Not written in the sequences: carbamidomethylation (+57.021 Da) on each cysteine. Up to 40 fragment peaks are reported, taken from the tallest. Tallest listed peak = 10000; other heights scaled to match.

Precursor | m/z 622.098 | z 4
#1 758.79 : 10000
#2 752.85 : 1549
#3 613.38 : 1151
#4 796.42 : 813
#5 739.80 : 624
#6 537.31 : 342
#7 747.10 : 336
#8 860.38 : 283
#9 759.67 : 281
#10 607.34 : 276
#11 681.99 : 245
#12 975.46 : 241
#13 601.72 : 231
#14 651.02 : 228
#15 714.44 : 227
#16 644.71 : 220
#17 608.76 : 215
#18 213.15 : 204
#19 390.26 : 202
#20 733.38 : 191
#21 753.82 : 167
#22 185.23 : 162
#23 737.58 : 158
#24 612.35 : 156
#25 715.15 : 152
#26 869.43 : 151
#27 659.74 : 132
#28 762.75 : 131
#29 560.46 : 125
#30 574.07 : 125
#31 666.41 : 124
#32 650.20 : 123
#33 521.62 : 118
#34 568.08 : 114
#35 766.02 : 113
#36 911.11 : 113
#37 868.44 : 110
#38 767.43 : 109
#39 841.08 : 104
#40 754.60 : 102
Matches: {"VIGPGLAREIAKIWLTTEFTGGR": "near certain"}
Matched intensity: 56%
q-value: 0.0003
Order not fixed by the main ion series: G3-T16, T17-F19, T20-R23
Annotated peaks:
#1 758.79 : 10000 = y21+++
#2 752.85 : 1549 = none
#3 613.38 : 1151 = none
#4 796.42 : 813 = y22+++
#5 739.80 : 624 = none
#6 537.31 : 342 = none
#7 747.10 : 336 = none
#8 860.38 : 283 = b16++
#9 759.67 : 281 = none
#10 607.34 : 276 = none
#11 681.99 : 245 = none
#12 975.46 : 241 = none
#13 601.72 : 231 = none
#14 651.02 : 228 = none
#15 714.44 : 227 = none
#16 644.71 : 220 = none
#17 608.76 : 215 = none
#18 213.15 : 204 = b2
#19 390.26 : 202 = y4
#20 733.38 : 191 = none
#21 753.82 : 167 = none
#22 185.23 : 162 = none
#23 737.58 : 158 = none
#24 612.35 : 156 = none
#25 715.15 : 152 = none
#26 869.43 : 151 = none
#27 659.74 : 132 = none
#28 762.75 : 131 = none
#29 560.46 : 125 = none
#30 574.07 : 125 = none
#31 666.41 : 124 = none
#32 650.20 : 123 = none
#33 521.62 : 118 = none
#34 568.08 : 114 = none
#35 766.02 : 113 = none
#36 911.11 : 113 = none
#37 868.44 : 110 = none
#38 767.43 : 109 = none
#39 841.08 : 104 = none
#40 754.60 : 102 = none

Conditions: Sample: Bacillus subtilis subsp. subtilis str. 168. Experimental condition: strain: 168 trp+; material: cells (intracellular proteins); extract: Arg-C digest; method: LTQ Orbitrap Elite, CID. Fragmentation was done with CID. Fragments were measured at unit resolution, so match them within 0.5 m/z.